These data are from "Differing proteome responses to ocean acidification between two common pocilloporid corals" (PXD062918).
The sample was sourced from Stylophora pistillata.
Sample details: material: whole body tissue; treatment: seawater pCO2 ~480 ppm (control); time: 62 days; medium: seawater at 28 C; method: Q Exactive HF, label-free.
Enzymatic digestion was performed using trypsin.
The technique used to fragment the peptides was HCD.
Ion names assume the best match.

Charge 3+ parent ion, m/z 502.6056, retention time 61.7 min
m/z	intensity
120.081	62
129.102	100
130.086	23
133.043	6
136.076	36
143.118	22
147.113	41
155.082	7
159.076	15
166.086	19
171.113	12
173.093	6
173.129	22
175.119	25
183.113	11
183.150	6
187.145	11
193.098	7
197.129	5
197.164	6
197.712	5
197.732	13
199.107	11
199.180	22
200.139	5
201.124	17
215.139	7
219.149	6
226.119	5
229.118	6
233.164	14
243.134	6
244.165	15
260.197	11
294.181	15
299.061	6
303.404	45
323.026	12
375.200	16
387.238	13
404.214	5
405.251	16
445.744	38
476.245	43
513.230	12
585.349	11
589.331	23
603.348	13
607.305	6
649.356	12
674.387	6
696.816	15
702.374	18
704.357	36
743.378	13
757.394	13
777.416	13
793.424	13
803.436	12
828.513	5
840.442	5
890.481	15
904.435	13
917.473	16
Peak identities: 175.119 is y1 +R, 375.200 is y3 +AE, 476.245 is y4 +T, 589.331 is y5 +L, 704.357 is y6 +D, 405.251 is b3 +KYL, 603.348 is b5 +PT, 674.387 is b6 +A, 917.473 is b8 +QD, 387.238 is b3-H2O, 513.230 is internal-PTAQD, 136.076 is immonium Y
First choice: KYLPTAQDLTAER - 99%
PTMs: none | Calculated monoisotopic mass: 1504.7886 Da | Precursor error: +4.3 ppm | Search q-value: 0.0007 | From protein: Thymosin beta-4 (tmsb4, A0A2B4SEM4) | Protein positions: 182-194 | Stretches of unproven order: K1-L3, P4-T5, A11-E12